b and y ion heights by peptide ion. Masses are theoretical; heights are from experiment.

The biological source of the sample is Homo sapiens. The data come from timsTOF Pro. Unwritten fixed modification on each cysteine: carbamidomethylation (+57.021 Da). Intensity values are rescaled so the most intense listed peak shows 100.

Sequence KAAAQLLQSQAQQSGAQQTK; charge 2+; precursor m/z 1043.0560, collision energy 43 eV
1389.672,100% y13
696.440,91% b7
847.427,89% y8
504.278,88% y4
975.485,80% y9
376.219,73% y3
583.356,72% b6
575.315,62% y5
1046.522,62% y10
1261.613,57% y12
632.336,43% y6
1174.581,34% y11
719.368,28% y7
824.499,28% b8
911.531,28% b9

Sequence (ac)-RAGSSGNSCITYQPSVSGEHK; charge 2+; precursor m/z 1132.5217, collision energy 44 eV
1131.543,100% y10
656.336,35% y6
1133.500,34% b11
919.369,34% b9
501.242,32% b5
1232.591,30% y11
1032.453,25% b10

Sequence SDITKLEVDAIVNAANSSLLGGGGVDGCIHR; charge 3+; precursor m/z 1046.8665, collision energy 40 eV
927.947,100% y19^2
1072.552,79% b10
913.431,76% y8
642.314,69% y5
1277.653,64% b27^2
545.293,60% b5
886.488,48% b8
787.420,41% b7
542.751,31% y11^2
1084.495,26% y11
970.452,24% y9
735.396,23% b14^2
1191.629,11% b25^2

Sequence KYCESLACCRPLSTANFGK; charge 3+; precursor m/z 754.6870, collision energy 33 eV
741.353,100% y13^2
664.781,84% b10^2
797.895,67% y14^2
1058.474,63% b18^2
863.889,58% b14^2
985.948,58% y17^2
956.429,43% b16^2
465.246,43% y4
637.330,41% y6
841.411,40% y15^2
899.408,37% b15^2
452.196,36% b3
781.355,36% b6
813.365,35% b13^2
934.499,35% y9
581.239,29% b4
292.166,25% b2
351.203,11% y3
1029.963,11% b17^2
1172.453,9% b9
724.362,8% y7

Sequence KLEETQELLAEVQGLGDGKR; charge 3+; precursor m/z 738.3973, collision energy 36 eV
532.284,100% y5
830.448,58% y8
702.389,52% y7
971.504,37% b8
371.229,36% b3
465.262,35% y9^2
486.256,29% b8^2
360.235,27% y3
565.302,27% y11^2
806.936,26% y15^2
529.783,26% y10^2
921.981,26% y17^2
429.714,26% b7^2
742.907,24% y14^2
415.728,22% y8^2
929.516,22% y9
1043.045,20% y19^2
1155.626,20% b10
351.698,19% y7^2
858.420,19% b7
692.372,19% b12^2
500.271,18% b4
642.838,18% b11^2
756.401,18% b13^2
542.798,17% b9^2
578.316,17% b10^2
784.912,16% b14^2
1129.596,16% y11
678.386,15% y13^2
857.460,15% y16^2
242.186,13% b2
1058.559,12% y10
729.378,11% b6
1383.737,10% b12
475.262,10% y4
1242.680,9% y12
601.319,9% b5
1284.668,8% b11
621.844,7% y12^2
645.368,7% y6
986.503,7% y18^2
1084.589,3% b9
1511.795,3% b13

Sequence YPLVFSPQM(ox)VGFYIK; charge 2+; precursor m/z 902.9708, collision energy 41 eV
374.207,100% b3
261.123,92% b2
726.419,65% y6
473.276,62% b4
627.350,58% y5
260.197,56% y2
873.454,56% y7
707.376,53% b6
1185.597,50% y10
1098.565,49% y9
620.344,44% b5
570.329,38% y4
804.429,37% b7
423.260,36% y3
1545.745,36% b13
1431.734,25% y12
1332.666,21% y11

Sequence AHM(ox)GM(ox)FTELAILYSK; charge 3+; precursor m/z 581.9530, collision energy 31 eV
397.208,100% y3
694.413,86% y6
937.354,76% b8
623.376,58% y5
936.540,56% y8
510.292,55% y4
807.497,55% y7
560.196,55% b5
404.659,51% b7^2
707.264,44% b6
469.181,43% b8^2
209.103,37% b2
519.297,37% y9^2
234.145,32% y2
1037.588,28% y9
1050.438,26% b9
561.241,25% b10^2
808.312,14% b7
413.160,14% b4
1121.475,14% b10
356.139,11% b3

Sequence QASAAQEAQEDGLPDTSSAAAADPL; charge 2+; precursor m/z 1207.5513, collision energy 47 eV
344.182,100% y3
1115.521,81% y12
1129.476,65% b11
229.155,62% y2
715.362,57% y8
628.330,53% y7
903.442,50% y10
557.293,43% y6
287.135,39% b3
802.394,39% y9
686.310,37% b7
415.219,36% y4
1299.581,36% b13
486.256,32% y5
557.268,29% b6
885.406,29% b9
429.209,25% b5
1014.449,11% b10

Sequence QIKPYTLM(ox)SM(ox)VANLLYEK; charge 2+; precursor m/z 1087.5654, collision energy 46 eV
370.245,100% b3
1183.603,72% y10
1443.722,69% y12
779.430,67% y6
242.150,52% b2
552.303,49% y4
1096.571,43% y9
1330.638,37% y11
1078.560,33% b9
850.467,29% y7
439.219,28% y3
665.387,28% y5
1622.828,16% b14
630.361,13% b5

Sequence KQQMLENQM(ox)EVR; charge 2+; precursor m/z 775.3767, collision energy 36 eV
792.367,100% y6
257.161,70% b2
274.187,62% y2
516.260,54% b4
385.219,48% b3
550.265,46% y4
678.324,43% y5
1000.488,39% b8
629.344,37% b5
1165.534,29% y9
1034.494,26% y8
758.387,21% b6
921.409,20% y7
1147.523,11% b9

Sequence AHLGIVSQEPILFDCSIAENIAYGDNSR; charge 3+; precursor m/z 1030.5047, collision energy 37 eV
569.760,100% y10^2
895.427,99% y8
505.239,95% y9^2
1029.484,88% y18^2
1154.586,85% b21^2
376.194,79% y3
940.982,79% b17^2
491.221,77% y4
1384.663,74% y25^2
1209.549,71% y11
1322.634,69% y12
1098.044,68% b20^2
1190.104,68% b22^2
1356.153,67% y24^2
785.352,64% y14^2
516.777,62% b10^2
1009.470,56% y9
1032.547,55% b10
760.909,54% b14^2
782.343,50% y7
591.361,47% b6
1138.512,46% y10
711.306,41% y6
1041.022,36% b19^2
935.495,35% b9
548.242,17% y5
1258.715,14% b12
884.440,13% b16^2

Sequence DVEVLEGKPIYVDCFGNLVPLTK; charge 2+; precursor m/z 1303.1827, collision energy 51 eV
458.297,100% y4
841.514,88% y8
443.214,62% b4
557.366,54% y5
344.145,51% b3
556.298,45% b5
685.340,42% b6
988.583,36% y9
742.362,24% b7
1362.709,21% y12
1263.640,18% y11
870.457,11% b8

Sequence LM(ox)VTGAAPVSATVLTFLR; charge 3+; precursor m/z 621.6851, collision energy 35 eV
660.339,100% b7
649.403,91% y5
536.319,72% y4
518.264,65% b5
261.127,55% b2
461.243,54% b4
360.195,45% b3
589.301,43% b6
849.519,43% y7
856.460,42% b9
435.271,41% y3
602.358,39% y11^2
748.472,36% y6
288.203,28% y2
943.492,26% b10
1007.588,18% y9
1106.657,15% y10
1203.710,14% y11
757.391,9% b8
920.556,9% y8
504.298,7% y9^2

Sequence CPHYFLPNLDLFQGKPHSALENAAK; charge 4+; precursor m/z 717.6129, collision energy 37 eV
611.831,100% y12^2
705.281,81% b5
818.365,59% b6
863.450,42% y16^2
458.213,33% b7^2
515.234,32% b8^2
749.394,27% y14^2
675.860,26% y13^2
919.992,26% y17^2
558.213,25% b4
289.187,25% y3
403.230,25% y4
519.272,25% y10^2
645.357,24% y6
395.150,23% b3
353.144,23% b5^2
1257.572,22% b10
629.290,21% b10^2
1037.537,21% y10
583.320,17% y11^2
532.273,15% y5
1025.539,15% y19^2
977.013,15% y18^2
1142.545,15% b9
571.776,14% b9^2
1029.461,13% b8
402.217,12% y8^2
409.686,10% b6^2
940.485,10% y9
803.426,9% y8
805.936,8% y15^2
716.394,4% y7
1497.781,4% y14